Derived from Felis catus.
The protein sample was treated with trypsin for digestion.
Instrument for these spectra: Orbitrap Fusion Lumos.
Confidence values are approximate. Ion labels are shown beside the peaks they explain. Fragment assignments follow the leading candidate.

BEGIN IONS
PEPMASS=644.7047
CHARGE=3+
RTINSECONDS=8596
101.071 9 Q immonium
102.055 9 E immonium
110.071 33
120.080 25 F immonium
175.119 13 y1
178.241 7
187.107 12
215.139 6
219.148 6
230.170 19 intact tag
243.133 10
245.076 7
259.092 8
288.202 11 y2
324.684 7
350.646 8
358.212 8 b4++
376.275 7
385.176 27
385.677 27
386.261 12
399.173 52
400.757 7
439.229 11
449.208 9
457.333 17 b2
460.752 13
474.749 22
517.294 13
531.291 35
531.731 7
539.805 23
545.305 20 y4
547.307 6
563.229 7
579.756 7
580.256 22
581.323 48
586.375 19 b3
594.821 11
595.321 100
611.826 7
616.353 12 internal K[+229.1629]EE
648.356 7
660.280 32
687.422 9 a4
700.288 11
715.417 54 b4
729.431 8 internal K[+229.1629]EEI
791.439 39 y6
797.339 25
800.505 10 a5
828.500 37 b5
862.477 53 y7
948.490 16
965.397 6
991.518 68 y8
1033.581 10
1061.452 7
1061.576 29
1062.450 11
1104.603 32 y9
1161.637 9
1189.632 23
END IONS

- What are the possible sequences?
  VK[+229.1629]EEIIEAFVQELR
Assignment confidence: 99%
Lower-ranked matches: n/a

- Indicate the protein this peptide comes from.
  WH1 domain-containing protein (VASP, A0ABI8AJN7), residues 365 to 378.

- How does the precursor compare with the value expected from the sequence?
  The error is -0.4 ppm, given a calculated m/z of 644.7050.